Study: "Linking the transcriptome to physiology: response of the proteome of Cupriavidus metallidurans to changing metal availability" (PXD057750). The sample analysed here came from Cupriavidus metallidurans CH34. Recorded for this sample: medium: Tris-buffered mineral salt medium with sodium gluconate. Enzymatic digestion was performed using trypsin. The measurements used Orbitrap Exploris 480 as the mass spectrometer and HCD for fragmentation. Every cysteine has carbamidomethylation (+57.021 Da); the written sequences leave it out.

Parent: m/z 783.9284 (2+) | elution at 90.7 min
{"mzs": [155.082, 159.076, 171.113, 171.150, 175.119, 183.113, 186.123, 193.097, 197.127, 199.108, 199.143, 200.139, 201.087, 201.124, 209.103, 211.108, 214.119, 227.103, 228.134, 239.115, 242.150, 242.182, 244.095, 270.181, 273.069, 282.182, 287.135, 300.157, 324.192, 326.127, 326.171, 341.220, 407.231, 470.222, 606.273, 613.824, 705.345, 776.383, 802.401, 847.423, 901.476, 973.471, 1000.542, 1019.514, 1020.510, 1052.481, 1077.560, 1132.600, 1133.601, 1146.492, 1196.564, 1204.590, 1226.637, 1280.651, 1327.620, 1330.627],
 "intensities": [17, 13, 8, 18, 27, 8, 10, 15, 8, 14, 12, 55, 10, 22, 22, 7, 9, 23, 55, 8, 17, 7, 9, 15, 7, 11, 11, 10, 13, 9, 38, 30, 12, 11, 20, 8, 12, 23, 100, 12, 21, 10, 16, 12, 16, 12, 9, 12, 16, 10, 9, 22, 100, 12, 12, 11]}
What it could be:
1. NLLPEVVPSSGEVAR (high)
PTMs: none; Formula: C68H115N19O23; Precursor error: +0.6 ppm; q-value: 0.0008; Source protein: Glycerol kinase (glpK, Q1LL59); Protein positions: 218-232; Organism: Cupriavidus metallidurans; Observed mass: 1565.842 Da
Peaks accounted for: 171.113 = internal-VA | 171.150 = internal-VV-CO | 175.119 = y1 | 197.127 = internal-VP | 199.108 = internal-PE-CO | 199.143 = internal-VV | 200.139 = a2 | 211.108 = b2-NH3 | 227.103 = internal-PE | 228.134 = b2 | 300.157 = internal-EVA | 324.192 = b3-NH3 | 326.171 = internal-PEV | 341.220 = b3 | 613.824 = y12(2+) | 705.345 = y7 | 802.401 = y8 | 901.476 = y9 | 1000.542 = y10 | 1226.637 = y12